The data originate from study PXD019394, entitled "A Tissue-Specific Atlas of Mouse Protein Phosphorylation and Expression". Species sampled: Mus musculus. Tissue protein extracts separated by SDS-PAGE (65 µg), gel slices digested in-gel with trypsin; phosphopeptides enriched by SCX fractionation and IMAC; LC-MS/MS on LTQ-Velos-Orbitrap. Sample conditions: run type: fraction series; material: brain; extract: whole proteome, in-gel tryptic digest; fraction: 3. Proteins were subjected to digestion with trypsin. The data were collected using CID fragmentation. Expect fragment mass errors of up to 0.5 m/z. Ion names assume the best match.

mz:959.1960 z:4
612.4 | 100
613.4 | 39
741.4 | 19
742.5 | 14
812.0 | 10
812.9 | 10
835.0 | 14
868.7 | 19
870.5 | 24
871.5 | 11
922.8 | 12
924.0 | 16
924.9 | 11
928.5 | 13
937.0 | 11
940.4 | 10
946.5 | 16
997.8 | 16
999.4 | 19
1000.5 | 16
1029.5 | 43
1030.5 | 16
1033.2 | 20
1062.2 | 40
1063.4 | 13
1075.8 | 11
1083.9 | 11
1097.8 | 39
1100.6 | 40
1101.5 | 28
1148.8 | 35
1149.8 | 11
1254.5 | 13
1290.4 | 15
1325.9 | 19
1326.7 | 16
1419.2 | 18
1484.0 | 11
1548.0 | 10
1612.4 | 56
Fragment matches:
y6	612.4
y7	741.4
y8	870.5
y9	999.4
y21++	1062.2
y22++	1097.8
b11	1029.5
b12	1100.6
b22++	1083.9
b23++	1148.8
b26++	1290.4
b27++	1325.9
y6 13C	613.4
y8 13C	871.5
y9 13C	1000.5
b11 13C	1030.5
b12 13C	1101.5
Possible peptides:
- AAQSGEGDEALAPTQTLAEKPTEGPEAGGAEEEPPGGER [90%]
Chemical formula: C158H249N45O66
Calculated monoisotopic mass: 3832.7511 Da
Mass error: +1.0 ppm
Matched intensity: 60%
Measured neutral mass: 3832.755 Da